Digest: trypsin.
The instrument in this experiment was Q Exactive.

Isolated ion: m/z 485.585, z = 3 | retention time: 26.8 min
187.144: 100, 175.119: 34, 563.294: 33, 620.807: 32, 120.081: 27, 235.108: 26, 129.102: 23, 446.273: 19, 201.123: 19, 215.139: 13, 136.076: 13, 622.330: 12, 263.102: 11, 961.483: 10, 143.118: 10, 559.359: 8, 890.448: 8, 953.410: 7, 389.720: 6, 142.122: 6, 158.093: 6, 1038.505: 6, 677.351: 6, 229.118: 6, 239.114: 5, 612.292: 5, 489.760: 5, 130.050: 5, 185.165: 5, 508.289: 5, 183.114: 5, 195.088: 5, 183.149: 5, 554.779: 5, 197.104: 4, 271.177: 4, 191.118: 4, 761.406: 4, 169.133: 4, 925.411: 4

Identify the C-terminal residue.
Residue: arginine (R).

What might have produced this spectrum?
TLDFAERNGYIR
Est. probability: 0.99

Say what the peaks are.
[(120.081, "immonium F"), (136.076, "immonium Y"), (158.093, "y1-NH3"), (175.119, "y1"), (187.144, "a2"), (201.123, "internal-LD-CO"), (215.139, "b2"), (229.118, "internal-LD"), (235.108, "internal-DF-CO"), (263.102, "internal-DF"), (271.177, "y2-NH3"), (389.720, "y6++"), (489.760, "y8++"), (508.289, "y4"), (554.779, "y9-NH3++"), (563.294, "y9++"), (612.292, "y10-NH3++"), (620.807, "y10++"), (622.330, "y5"), (677.351, "y11++"), (761.406, "y6-NH3"), (890.448, "y7-NH3"), (961.483, "y8-NH3")]

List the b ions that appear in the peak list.
b2.

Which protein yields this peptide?
60S ribosomal protein (AA0117_g4521, A0A177DHW8, Alternaria alternata), residues 31 to 42.

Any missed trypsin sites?
1 in total, after R7.